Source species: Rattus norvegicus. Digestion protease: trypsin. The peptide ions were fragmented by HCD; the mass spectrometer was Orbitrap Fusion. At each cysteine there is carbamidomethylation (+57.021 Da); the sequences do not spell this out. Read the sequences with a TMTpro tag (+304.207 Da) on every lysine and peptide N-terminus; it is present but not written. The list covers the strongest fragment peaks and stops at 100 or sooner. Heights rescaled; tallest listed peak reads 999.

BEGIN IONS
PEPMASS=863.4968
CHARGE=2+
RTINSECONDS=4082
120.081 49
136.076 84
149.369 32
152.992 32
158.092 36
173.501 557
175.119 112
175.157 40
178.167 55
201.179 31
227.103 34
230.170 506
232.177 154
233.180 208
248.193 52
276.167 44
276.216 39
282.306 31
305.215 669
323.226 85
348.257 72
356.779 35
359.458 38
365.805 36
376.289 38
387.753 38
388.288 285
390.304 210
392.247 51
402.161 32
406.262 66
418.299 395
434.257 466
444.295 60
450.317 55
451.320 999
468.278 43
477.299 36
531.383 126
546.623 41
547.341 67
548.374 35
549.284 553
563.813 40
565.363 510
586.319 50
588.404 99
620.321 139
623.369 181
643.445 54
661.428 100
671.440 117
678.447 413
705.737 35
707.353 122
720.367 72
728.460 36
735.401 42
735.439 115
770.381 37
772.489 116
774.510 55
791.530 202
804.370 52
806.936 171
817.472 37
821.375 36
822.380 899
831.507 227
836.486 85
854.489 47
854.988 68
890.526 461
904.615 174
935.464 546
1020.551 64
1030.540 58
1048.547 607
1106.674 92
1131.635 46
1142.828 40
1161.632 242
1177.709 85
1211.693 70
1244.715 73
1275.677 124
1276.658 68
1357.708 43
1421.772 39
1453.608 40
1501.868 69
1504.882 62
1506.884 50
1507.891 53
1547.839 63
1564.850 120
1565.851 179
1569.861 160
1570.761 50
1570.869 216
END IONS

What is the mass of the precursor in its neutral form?
1724.979 Da, obtained as 2 × (m/z − 1.00728).

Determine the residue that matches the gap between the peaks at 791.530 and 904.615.
The observed gap, 113.085, agrees with the residue mass of leucine or isoleucine (L/I), 113.084.

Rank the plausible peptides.
EDASDLLLNK
Confidence in the match: firm, 99%

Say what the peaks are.
| m/z | ion |
|---|---|
| 305.215 | tag ion |
| 406.262 | a1 |
| 434.257 | b1 |
| 444.295 | y5-NH3 2+ |
| 451.320 | y1 |
| 549.284 | b2 |
| 565.363 | y2 |
| 620.321 | b3 |
| 678.447 | y3 |
| 707.353 | b4 |
| 774.510 | y4-NH3 |
| 791.530 | y4 |
| 804.370 | b5-H2O |
| 822.380 | b5 |
| 854.489 | p-H2O 2+ |
| 854.988 | p-NH3 2+ |
| 904.615 | y5 |
| 935.464 | b6 |
| 1020.551 | a7 |
| 1030.540 | b7-H2O |
| 1048.547 | b7 |
| 1106.674 | y7 |
| 1161.632 | b8 |
| 1177.709 | y8 |
| 1275.677 | b9 |

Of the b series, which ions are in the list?
b1, b2, b3, b4, b5, b6, b7, b8 and b9.

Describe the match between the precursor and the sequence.
The theoretical value, m/z 863.4976, yields a relative error of -0.9 ppm.

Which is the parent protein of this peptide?
Unconventional myosin-Ie (Myo1e, Q63356), residues 720 to 729.

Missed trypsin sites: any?
Zero.